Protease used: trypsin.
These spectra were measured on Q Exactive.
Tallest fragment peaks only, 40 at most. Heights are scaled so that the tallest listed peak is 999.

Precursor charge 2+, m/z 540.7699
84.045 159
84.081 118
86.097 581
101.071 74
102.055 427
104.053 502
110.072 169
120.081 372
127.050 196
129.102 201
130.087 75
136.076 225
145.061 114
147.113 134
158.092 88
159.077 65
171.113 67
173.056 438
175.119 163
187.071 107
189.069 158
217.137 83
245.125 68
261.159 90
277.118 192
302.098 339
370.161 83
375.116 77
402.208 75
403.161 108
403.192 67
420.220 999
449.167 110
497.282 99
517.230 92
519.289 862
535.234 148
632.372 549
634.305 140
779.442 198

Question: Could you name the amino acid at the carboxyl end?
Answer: Arginine, symbol R.

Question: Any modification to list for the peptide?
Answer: No modification to report.

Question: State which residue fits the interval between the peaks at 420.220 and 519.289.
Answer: The distance between the peaks is 99.069, which fits the residue mass of valine (V), 99.068.

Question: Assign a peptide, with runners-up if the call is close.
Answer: GDEFLVGTSR (0.99)

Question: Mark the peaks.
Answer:
ion	m/z
y4+	420.22
y5+	519.29
immonium L/I	86.10
y6+	632.37
b2+	173.06
immonium E	102.06
immonium F	120.08
b3+	302.10
y7+	779.44
int(EF)	277.12
y1+	175.12
immonium E-H2O	84.05
a2+	145.06
b4+	449.17
int(FL)	261.16
y1-NH3+	158.09
y4-H2O+	402.21
y2-NH3+	245.13
y4-NH3+	403.19
int(GT)	159.08

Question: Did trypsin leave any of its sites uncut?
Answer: Missed cleavages: none.